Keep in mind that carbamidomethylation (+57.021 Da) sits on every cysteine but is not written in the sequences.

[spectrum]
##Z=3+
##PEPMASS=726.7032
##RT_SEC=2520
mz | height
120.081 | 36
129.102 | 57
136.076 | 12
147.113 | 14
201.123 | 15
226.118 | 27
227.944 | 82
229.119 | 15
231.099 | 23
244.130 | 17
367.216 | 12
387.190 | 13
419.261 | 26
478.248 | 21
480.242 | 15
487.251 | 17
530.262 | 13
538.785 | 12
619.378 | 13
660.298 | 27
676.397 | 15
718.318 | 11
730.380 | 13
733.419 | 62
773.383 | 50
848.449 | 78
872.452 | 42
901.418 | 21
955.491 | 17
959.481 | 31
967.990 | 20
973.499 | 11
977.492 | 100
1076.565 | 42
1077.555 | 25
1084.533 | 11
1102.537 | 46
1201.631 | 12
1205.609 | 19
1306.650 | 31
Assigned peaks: y1 at 147.113, y4 at 419.261, y6 at 619.378, y7 at 676.397, y8 at 733.419, y8(2+) at 367.216, y9 at 848.449, y10 at 977.492, y11 at 1076.565, y11(2+) at 538.785, y12 at 1205.609, y13 at 1306.650, y19(2+) at 967.990, b2 at 244.130, b6 at 660.298, b7 at 773.383, b7(2+) at 387.190, b8 at 872.452, b9 at 973.499, b9(2+) at 487.251, b10 at 1102.537, y1-H2O at 129.102, y10-H2O at 959.481, y10-H2O(2+) at 480.242, y11-NH3(2+) at 530.262, b2-H2O at 226.118, b9-H2O at 955.491, b9-H2O(2+) at 478.248, b10-H2O at 1084.533, int VT at 201.123, int EV at 229.119, int TE at 231.099, imm. F at 120.081
Top candidate: DKGPDFLVTEVEN[+0.9840]GGSLGSKK, secure, 99%
Formula: C94H152N24O35
Calculated mass: 2177.0852 Da
Mass error: +1.2 ppm
Bonds covered: 13 of 20
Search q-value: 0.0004
Observed mass: 2177.088 Da

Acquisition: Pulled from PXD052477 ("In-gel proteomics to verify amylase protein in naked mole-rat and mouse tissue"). The study covers Mus musculus and Heterocephalus glaber. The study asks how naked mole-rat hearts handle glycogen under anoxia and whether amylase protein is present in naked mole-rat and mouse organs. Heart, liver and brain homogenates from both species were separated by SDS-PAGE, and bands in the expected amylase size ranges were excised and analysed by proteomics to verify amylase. Tissue homogenized in RIPA, SDS-PAGE, gel bands (22-65 kDa) excised, reduced, alkylated, trypsin digested, StageTip cleanup; nanoLC C18 on Orbitrap Exploris 480 with FAIMS (-40/-60 V), DDA top 12. Conditions of this sample: extract: in-gel tryptic digest. Enzyme used for proteolysis: trypsin. Mass spectrometer: Orbitrap Exploris 480. Fragmentation method: HCD.